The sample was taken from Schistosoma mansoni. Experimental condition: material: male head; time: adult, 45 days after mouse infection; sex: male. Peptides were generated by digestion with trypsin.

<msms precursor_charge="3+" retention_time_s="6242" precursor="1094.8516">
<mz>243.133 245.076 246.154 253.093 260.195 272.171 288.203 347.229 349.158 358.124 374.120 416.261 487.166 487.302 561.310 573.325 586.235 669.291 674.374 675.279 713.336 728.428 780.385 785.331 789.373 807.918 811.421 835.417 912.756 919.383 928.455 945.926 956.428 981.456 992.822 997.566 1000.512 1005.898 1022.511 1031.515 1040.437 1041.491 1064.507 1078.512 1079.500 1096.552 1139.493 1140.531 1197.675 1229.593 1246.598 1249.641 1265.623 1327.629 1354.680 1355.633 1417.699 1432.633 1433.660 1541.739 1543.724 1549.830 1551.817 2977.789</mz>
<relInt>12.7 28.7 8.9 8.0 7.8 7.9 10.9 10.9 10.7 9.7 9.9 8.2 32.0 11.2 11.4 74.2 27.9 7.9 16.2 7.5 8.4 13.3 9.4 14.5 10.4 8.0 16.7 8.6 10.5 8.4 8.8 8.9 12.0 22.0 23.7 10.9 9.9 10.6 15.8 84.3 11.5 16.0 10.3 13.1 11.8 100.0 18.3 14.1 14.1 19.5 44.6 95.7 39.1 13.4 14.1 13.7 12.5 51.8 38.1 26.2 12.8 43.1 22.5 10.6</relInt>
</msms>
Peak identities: y2 = 260.195, y3 = 347.229, y5 = 573.325, y6 = 674.374, y7 = 811.421, y11 = 1246.598, b9 = 1040.437, b10 = 1139.493, b24^2 = 1355.633, y11-NH3 = 1229.593, y14-NH3 = 1543.724, y25-H2O^2 = 1417.699
Rank 1: VDESFNPNHVIQNNNNTVSNSFHTPESIK (90%)
Calculated mass: 3281.5337 Da; Precursor error: -0.2 ppm; Measured neutral mass: 3281.533 Da; Order not shown by the fragments: V1-H9, I11-V18, S19-F22, P25-E26, I28-K29